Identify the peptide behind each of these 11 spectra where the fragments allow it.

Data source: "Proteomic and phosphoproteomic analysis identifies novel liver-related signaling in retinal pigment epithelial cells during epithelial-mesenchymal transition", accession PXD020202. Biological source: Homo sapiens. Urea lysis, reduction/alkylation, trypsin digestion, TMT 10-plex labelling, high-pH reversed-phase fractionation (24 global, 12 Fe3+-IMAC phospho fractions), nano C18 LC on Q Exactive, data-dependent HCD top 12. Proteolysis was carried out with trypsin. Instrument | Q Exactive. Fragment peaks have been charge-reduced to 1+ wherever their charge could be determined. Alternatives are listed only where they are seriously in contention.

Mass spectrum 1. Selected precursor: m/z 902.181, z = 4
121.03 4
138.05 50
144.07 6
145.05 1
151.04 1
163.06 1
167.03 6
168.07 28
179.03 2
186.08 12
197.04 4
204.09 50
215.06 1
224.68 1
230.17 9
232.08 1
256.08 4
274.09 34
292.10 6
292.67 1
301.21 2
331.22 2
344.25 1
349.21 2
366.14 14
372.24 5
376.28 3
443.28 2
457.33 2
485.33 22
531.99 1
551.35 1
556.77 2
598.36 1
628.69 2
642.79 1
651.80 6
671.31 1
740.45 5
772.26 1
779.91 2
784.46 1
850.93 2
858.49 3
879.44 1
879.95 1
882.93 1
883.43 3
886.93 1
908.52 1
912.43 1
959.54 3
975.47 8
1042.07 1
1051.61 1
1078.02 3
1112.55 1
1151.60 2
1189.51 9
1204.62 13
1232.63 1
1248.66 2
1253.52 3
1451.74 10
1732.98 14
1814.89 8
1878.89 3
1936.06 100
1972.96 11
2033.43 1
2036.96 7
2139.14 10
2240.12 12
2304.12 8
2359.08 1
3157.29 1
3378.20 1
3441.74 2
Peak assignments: whole tag 230.17, b3-H3PO4^2+ 292.67, b4-H3PO4^2+ 349.21, b7-H2O^2+ 556.77, b9-H2O^2+ 642.79, b9^2+ 651.80, b10-H2O^2+ 671.31, b13-H3PO4^2+ 779.91, y18-CH4SO^2+ 850.93, y18^2+ 882.93, b16-H2O^2+ 912.43, y21^2+ 975.47, y15-CH4SO 1189.51, b9-H3PO4 1204.62, y15 1253.52, y20-CH4SO 1814.89, y20 1878.89, y22-CH4SO 1972.96, y22 2036.96, y25-CH4SO 2240.12, y25 2304.12
Match: [+229.1629]-RES[+79.9663]LTSFGN[+0.9840]GPLSAGGPGK[+229.1629]PGGGGGGSGSSSM[+15.9949]SR (weak)
Precursor neutral mass: 3604.695 Da

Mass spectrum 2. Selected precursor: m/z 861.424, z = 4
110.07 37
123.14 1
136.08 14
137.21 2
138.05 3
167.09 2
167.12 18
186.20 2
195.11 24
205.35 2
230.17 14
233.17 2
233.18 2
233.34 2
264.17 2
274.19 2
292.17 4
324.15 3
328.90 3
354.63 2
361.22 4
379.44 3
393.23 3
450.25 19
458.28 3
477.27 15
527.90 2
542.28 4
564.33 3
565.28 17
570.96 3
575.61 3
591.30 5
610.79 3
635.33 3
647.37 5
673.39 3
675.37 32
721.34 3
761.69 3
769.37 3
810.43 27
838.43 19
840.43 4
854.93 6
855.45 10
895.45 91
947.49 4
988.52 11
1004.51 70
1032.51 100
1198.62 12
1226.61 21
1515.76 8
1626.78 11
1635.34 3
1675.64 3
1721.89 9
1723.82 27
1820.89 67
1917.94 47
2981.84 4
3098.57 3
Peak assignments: Imm-H 110.07, Imm-Y 136.08, internal-PP-CO 167.12, internal-PP 195.11, whole tag 230.17, internal-PPP 292.17, internal-PPE 324.15, b1 393.23, b2 450.25, b8^2+ 565.28, a4 647.37, b4 675.37, a5 810.43, b5 838.43, b6 895.45, a7 1004.51, b7 1032.51, a9 1198.62, b9 1226.61
Match: [+229.1629]-YGPQYGHPPPPPPPPEYGPHADSPVLMVYG (strong)
Calculated mass: 3441.6695 Da
Precursor neutral mass: 3441.667 Da
Specificity: one end was not made by the enzyme

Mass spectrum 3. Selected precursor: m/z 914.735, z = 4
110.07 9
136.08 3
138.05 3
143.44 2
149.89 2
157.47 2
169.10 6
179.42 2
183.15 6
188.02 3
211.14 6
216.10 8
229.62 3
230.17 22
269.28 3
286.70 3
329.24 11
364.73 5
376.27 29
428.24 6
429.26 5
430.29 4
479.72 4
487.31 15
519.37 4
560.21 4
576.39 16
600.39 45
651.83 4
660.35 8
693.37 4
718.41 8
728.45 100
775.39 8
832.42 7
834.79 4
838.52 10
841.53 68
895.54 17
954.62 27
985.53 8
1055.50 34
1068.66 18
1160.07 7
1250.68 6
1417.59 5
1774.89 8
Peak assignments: Imm-H 110.07, Imm-Y 136.08, internal-PA 169.10, internal-PL-CO 183.15, internal-PL 211.14, internal-NT 216.10, whole tag 230.17, b1 329.24, y1 376.27, b2 430.29, b3 487.31, internal-PTSC[+57.0215]N 560.21, y3 576.39, b4 600.39, b5 728.45, y12^2+ 775.39, y13^2+ 832.42, y5 838.52, b6 841.53, y6 895.54, b7 954.62, b8 1068.66, y19^2+ 1160.07, y9 1250.68
Match: [+229.1629]-VTGIQLLNTPAPLPTSC[+57.0215]NPSDMSHGYVTVK[+229.1629] (very strong)
Calculated mass: 3654.9155 Da
Precursor neutral mass: 3654.911 Da

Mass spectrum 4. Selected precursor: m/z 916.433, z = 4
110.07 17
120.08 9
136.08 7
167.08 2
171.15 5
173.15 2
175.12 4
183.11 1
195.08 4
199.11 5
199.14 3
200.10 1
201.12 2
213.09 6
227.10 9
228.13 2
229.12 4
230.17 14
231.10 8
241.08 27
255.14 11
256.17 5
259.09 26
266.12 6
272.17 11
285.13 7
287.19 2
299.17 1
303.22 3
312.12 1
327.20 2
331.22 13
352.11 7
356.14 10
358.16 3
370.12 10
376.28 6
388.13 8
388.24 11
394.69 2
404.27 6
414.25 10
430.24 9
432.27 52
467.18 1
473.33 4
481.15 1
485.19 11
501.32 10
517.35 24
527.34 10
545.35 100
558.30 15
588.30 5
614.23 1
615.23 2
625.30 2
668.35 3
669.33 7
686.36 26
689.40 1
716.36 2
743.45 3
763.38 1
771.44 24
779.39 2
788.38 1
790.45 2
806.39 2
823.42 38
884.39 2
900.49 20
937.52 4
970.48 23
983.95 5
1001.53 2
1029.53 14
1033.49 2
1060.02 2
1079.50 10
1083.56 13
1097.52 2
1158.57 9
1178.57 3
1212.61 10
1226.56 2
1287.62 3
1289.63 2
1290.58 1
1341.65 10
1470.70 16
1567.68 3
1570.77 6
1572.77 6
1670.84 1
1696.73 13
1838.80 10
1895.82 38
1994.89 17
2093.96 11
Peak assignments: Imm-H 110.07, Imm-F 120.08, internal-VV-CO 171.15, y1 175.12, internal-TP 199.11, internal-VV 199.14, internal-AAG 200.10, internal-VE-CO 201.12, internal-PE 227.10, internal-AGV 228.13, internal-VE 229.12, whole tag 230.17, internal-EE-CO 231.10, internal-EE-H2O 241.08, y2-NH3 255.14, internal-GVV 256.17, internal-EE 259.09, internal-HQ 266.12, y2 272.17, internal-FH 285.13, internal-AAGV 299.17, a1 303.22, internal-AGVV 327.20, b1 331.22, internal-PEE 356.14, internal-VEE 358.16, internal-EEE-H2O 370.12, internal-EEE 388.13, a2 404.27, b2-H2O 414.25, y4 430.24, b2 432.27, internal-E[+21.9819]EEA 481.15, internal-PEEE 485.19, a3 517.35, b3-H2O 527.34, b3 545.35, y5 558.30, internal-PEEEE 614.23, y6-H2O 668.35, y6-NH3 669.33, y6 686.36, a5 743.45, b5 771.44, y7-NH3 806.39, y7 823.42, b6 900.49, y8 970.48, a7 1001.53, b7 1029.53, y9 1083.56, b8 1158.57, y10 1212.61, b9 1287.62, y11 1341.65, y12 1470.70, b11 1567.68, b12 1696.73, b14 1838.80, b15 1895.82, b16 1994.89, b17 2093.96
Match: [+229.1629]-TTIPEEEEEEEEAAGVVVEEELFHQQGTPR, carrying a sodium ion in place of a proton (+21.982 Da) at an undetermined site (strong)
Precursor neutral mass: 3661.703 Da

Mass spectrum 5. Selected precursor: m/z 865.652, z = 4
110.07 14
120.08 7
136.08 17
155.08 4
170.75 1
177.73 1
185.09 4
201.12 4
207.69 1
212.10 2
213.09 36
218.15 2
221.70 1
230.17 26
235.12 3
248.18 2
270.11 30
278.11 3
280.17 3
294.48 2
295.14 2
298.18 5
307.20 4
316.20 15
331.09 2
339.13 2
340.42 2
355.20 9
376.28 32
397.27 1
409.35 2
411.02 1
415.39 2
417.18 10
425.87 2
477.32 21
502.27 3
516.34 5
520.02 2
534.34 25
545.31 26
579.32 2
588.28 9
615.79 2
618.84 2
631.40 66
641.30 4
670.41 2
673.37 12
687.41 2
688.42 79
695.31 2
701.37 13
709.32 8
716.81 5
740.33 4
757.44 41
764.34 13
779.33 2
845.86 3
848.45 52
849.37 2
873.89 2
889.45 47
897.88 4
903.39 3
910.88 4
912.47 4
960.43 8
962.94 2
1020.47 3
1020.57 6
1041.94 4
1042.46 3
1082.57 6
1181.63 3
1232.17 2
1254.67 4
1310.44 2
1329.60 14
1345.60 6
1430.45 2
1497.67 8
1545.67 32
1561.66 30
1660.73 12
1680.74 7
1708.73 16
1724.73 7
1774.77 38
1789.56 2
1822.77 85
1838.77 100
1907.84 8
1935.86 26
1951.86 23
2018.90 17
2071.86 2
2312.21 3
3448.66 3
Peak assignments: Imm-H 110.07, Imm-F 120.08, Imm-Y 136.08, internal-GP 155.08, internal-PD-CO 185.09, internal-GPG 212.10, internal-PD 213.09, whole tag 230.17, internal-GPD 270.11, internal-YN 278.11, y4-H2O^2+ 307.20, y4^2+ 316.20, y1 376.28, internal-FGPD 417.18, y2 477.32, y3-H2O 516.34, y3 534.34, b3 545.31, b9^2+ 615.79, y4 631.40, y5-H2O 670.41, b4 673.37, y5 688.42, b11^2+ 716.81, y6 848.45, b6 889.45, b14-H2O^2+ 910.88, b16^2+ 1041.94, b10 1345.60, b12-CH4SO 1497.67, b12 1561.66, b13-CH4SO 1660.73, b13 1724.73, b14-CH4SO 1774.77, b14 1838.77, b15 1951.86, b16-CH4SO 2018.90
Match: [+229.1629]-SLDQTDM[+15.9949]HGDSEYNIMFGPDIC[+57.0215]GPGTK[+229.1629] (moderate); alternatively [+229.1629]-SLDQTDMH[+15.9949]GDSEYNIMFGPDIC[+57.0215]GPGTK[+229.1629] (very weak)
Precursor neutral mass: 3458.579 Da

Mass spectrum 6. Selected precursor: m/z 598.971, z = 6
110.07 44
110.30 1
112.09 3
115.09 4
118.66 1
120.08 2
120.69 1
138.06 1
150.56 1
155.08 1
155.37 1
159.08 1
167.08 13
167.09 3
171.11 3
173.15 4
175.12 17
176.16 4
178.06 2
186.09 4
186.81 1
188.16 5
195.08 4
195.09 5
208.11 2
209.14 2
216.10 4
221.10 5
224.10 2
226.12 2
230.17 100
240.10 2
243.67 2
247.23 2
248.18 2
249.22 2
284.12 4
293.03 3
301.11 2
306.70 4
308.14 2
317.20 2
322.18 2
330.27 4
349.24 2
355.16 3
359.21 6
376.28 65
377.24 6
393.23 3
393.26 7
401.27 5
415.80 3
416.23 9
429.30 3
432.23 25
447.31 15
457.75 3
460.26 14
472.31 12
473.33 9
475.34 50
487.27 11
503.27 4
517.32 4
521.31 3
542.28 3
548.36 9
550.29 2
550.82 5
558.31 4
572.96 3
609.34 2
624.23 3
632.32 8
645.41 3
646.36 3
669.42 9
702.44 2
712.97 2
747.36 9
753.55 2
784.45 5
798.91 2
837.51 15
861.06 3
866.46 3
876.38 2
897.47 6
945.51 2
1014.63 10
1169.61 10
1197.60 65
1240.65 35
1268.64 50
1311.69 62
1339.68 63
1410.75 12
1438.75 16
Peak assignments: Imm-H 110.07, Imm-R-NH3 112.09, internal-PG 155.08, internal-AS 159.08, internal-GH-CO 167.09, internal-AV 171.11, internal-AN 186.09, internal-GH 195.09, whole tag 230.17, internal-PGE 284.12, y3^2+ 306.70, internal-PGEA 355.16, y1 376.28, b2 416.23, internal-K[+229.1629]A 429.30, b7^2+ 457.75, y2 475.34, b3 487.27, b4 558.31, y4 669.42, y5 784.45, b15^2+ 798.91, b7-NH3 897.47, a10 1169.61, b10 1197.60, a11 1240.65, b11 1268.64, a12 1311.69, b12 1339.68, a13 1410.75, b13 1438.75
Match: [+229.1629]-GEAAAERPGEAAVASS[+79.9663]PSK[+229.1629]ANGQEN[+0.9840]GHVK[+229.1629] with an M+1 precursor (strong)
Calculated mass: 3586.7986 Da
Precursor neutral mass: 3587.782 Da (M+1 peak)

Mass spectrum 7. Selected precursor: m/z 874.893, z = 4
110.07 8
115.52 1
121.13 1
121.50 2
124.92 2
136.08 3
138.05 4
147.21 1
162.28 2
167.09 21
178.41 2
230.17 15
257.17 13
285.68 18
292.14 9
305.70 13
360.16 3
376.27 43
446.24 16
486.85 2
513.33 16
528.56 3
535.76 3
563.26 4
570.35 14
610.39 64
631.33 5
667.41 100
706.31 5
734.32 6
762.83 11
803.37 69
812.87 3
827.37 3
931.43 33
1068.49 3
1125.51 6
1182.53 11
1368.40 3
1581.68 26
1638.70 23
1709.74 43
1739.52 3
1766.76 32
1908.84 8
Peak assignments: no assignments
Match: not identified
Precursor neutral mass: 3495.543 Da

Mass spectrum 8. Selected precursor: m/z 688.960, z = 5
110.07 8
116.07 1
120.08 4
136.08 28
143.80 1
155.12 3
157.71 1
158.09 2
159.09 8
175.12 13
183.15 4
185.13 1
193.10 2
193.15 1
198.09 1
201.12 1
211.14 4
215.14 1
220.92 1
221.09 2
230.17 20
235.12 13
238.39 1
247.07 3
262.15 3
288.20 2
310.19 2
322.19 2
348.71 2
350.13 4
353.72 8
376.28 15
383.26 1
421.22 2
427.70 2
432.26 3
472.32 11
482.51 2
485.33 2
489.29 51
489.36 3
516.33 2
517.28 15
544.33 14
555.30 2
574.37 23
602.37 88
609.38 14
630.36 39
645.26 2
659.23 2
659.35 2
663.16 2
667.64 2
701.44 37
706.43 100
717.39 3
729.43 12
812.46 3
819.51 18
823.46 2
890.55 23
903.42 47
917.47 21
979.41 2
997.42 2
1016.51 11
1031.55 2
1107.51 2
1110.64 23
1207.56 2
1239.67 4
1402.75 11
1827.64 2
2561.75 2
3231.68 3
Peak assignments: Imm-H 110.07, Imm-Y 136.08, y1-NH3 158.09, y1 175.12, internal-PI-CO 183.15, internal-AL 185.13, internal-GY-CO 193.10, internal-VT 201.12, internal-PI 211.14, internal-GY 221.09, whole tag 230.17, internal-PH 235.12, y2 288.20, internal-HAI 322.19, internal-YEG 350.13, y6^2+ 353.72, b2 432.26, y4 472.32, b3 489.29, a4 574.37, b4 602.37, y5 609.38, b5 701.44, y6 706.43, y7 819.51, y8 890.55, y10 1110.64, y11 1239.67, y12 1402.75
Match: [+229.1629]-TTGIVM[+15.9949]DSGDGVTHIVPIYEGYALPHAILR (moderate); alternatively [+229.1629]-TTGIVMDSGDGVTH[+15.9949]IVPIYEGYALPHAILR (very weak)
Precursor neutral mass: 3439.764 Da

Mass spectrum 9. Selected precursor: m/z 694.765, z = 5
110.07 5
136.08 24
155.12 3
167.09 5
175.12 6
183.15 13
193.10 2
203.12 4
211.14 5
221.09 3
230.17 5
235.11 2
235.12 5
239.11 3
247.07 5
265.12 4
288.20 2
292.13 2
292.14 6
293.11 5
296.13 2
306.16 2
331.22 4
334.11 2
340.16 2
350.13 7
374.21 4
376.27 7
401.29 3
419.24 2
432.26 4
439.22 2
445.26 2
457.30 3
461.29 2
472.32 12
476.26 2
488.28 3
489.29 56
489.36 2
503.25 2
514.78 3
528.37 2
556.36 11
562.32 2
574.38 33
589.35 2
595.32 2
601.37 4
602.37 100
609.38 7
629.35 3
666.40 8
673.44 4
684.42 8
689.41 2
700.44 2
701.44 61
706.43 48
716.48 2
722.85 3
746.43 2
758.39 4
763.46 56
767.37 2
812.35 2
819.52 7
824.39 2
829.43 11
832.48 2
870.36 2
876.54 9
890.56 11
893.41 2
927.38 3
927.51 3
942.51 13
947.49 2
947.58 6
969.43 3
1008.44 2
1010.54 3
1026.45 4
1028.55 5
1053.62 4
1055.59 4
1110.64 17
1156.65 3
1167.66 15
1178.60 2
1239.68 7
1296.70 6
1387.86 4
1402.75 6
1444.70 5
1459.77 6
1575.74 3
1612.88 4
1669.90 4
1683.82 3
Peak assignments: Imm-H 110.07, Imm-Y 136.08, y1 175.12, internal-PI-CO 183.15, internal-GY-CO 193.10, internal-PI 211.14, internal-GY 221.09, whole tag 230.17, internal-YA 235.11, internal-PH 235.12, internal-MD 247.07, internal-YE-CO 265.12, y2 288.20, internal-GYA 292.13, internal-YE 293.11, internal-TH[+57.0215] 296.13, internal-PHA 306.16, b1 331.22, internal-MDS 334.11, internal-YEG 350.13, internal-PIY 374.21, y3 401.29, internal-ALPH 419.24, b2 432.26, a3 461.29, y4 472.32, b3 489.29, internal-PIYE 503.25, a4 574.38, b4 602.37, y5 609.38, a5 673.44, y6-NH3 689.41, b5 701.44, y6 706.43, y7 819.52, b6 832.48, y8 890.56, y9 1053.62, y10 1110.64, y11 1239.68, y12 1402.75, y14 1612.88
Match: [+229.1629]-TTGIVMDSGDGVTH[+57.0215]TVPIYEGYALPHAILR (very weak); alternatively [+229.1629]-TTGIVMDSGDGVTHTVPIYEGYALPH[+57.0215]AILR (very weak); alternatively [+229.1629]-TTGIVMDSGDGVTHTVPIYE[+57.0215]GYALPHAILR (very weak)
Precursor neutral mass: 3468.789 Da

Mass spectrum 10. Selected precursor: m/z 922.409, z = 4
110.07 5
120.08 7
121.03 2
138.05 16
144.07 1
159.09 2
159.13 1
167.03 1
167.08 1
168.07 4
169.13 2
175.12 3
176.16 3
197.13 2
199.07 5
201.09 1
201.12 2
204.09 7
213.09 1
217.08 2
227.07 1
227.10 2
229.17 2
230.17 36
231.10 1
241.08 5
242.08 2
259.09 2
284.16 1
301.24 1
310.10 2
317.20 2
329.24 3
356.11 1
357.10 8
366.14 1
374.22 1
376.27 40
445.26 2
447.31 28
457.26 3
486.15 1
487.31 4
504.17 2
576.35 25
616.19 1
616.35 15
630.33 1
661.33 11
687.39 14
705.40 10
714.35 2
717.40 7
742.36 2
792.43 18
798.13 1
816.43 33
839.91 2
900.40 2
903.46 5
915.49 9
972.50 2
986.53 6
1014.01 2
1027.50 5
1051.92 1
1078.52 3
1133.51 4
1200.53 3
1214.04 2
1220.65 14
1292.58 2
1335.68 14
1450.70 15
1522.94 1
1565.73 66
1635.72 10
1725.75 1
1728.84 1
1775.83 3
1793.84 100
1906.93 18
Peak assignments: Imm-F 120.08, internal-TD-H2O 199.07, internal-EA 201.09, internal-TD 217.08, whole tag 230.17, internal-EE-CO 231.10, internal-EE-H2O 241.08, internal-EE 259.09, b1 317.20, b2 374.22, y1 376.27, b3 445.26, y2 447.31, y3 576.35, b5 661.33, y4-H2O 687.39, y4 705.40, y5 792.43, b12^2+ 839.91, y6-H2O 903.46, b15^2+ 1027.50, b8 1220.65, b9 1335.68, b10 1450.70, b11 1565.73, b13-H2O 1775.83, b13 1793.84, b14 1906.93
Match: [+229.1629]-SGATDSK[+229.1629]DDDDIDLFGS[+79.9663]DDEEESEEAK[+229.1629] (strong)
Calculated mass: 3685.6136 Da
Precursor neutral mass: 3685.607 Da
Specificity: one end was not made by the enzyme

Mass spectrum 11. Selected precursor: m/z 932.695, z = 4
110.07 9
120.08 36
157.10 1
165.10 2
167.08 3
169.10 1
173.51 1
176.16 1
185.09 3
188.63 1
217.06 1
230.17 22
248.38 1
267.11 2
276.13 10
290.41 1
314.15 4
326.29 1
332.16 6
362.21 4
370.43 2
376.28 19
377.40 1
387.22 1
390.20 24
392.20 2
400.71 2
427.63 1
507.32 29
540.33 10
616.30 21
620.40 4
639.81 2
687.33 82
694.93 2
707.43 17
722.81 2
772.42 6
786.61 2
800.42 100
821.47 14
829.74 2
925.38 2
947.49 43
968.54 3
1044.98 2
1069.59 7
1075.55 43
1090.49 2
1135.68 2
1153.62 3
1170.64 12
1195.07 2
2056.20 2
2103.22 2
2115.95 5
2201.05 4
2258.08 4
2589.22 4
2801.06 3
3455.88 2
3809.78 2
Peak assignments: Imm-H 110.07, Imm-F 120.08, whole tag 230.17, internal-PSF-H2O 314.15, internal-PSF 332.16, a1 362.21, y1 376.28, b1 390.20, y2 507.32, b3 616.30, y3 620.40, y4 707.43, y5 821.47
Match: [+229.1629]-C[+57.0215]PET[+79.9663]LFQPSFIGMESAGIHETTYNSIMK[+229.1629] with an M+1 precursor (very weak); alternatively [+229.1629]-C[+57.0215]PETLFQPS[+79.9663]FIGMESAGIHETTYNSIMK[+229.1629] with an M+1 precursor (very weak); alternatively [+229.1629]-C[+57.0215]PETLFQPSFIGMES[+79.9663]AGIHETTYNSIMK[+229.1629] with an M+1 precursor (very weak); alternatively [+229.1629]-C[+57.0215]PETLFQPSFIGMESAGIHET[+79.9663]TYNSIMK[+229.1629] with an M+1 precursor (very weak)
Precursor neutral mass: 3726.751 Da (M+1 peak)